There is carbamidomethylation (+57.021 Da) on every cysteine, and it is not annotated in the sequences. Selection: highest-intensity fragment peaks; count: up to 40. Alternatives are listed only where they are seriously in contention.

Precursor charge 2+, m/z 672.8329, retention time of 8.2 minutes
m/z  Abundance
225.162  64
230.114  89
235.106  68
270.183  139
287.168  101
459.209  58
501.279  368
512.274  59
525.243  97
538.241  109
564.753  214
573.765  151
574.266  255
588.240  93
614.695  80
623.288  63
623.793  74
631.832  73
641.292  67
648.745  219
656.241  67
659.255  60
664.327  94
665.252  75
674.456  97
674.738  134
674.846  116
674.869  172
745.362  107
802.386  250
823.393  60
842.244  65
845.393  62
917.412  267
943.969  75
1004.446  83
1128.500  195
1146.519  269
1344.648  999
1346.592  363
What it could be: {"VVAASDGPM[Oxidation]PQTR": 0.95}
Modifications: oxidation on M9; Elemental formula: C55H93N17O20S; Calculated mass: 1343.6503 Da; Error: +0.7 ppm; Bonds covered: 8 of 12; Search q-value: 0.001; Protein match: Elongation factor Tu (tuf, B2UQY9); Observed mass: 1343.651 Da; Stretches of unproven order: P8-M9, P10-R13
Peak assignments: precursor = 1344.648, y4 = 501.279, y11 = 1146.519, y8 = 917.412, y7 = 802.386, y11-H2O²⁺ = 564.753, y11-H2O = 1128.500, y11²⁺ = 573.765, b3 = 270.183, y10²⁺ = 538.241, y6 = 745.362, precursor-NH3²⁺ = 664.327, AAS internal = 230.114, y9 = 1004.446, y12²⁺+i = 623.793, y12²⁺ = 623.288, y8²⁺ = 459.209

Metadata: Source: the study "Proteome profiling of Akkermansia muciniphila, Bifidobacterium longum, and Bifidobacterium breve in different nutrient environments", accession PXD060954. Species of origin: Akkermansia muciniphila ATCC BAA-835. Cell pellets lysed in 8 M urea, reduced, FASP alkylation and trypsin digestion, C18 ZipTip desalting; nanoElute C18 (25 cm Aurora) separation on a timsTOF Pro in positive DDA-PASEF mode; spectral counting (NSAF) quantification. The sample: strain: ATCC BAA-835; treatment: monoculture; medium: BHI base medium; material: cell pellet; time: 24 h. Digestion of the proteins employed trypsin. The instrument used was timsTOF Pro.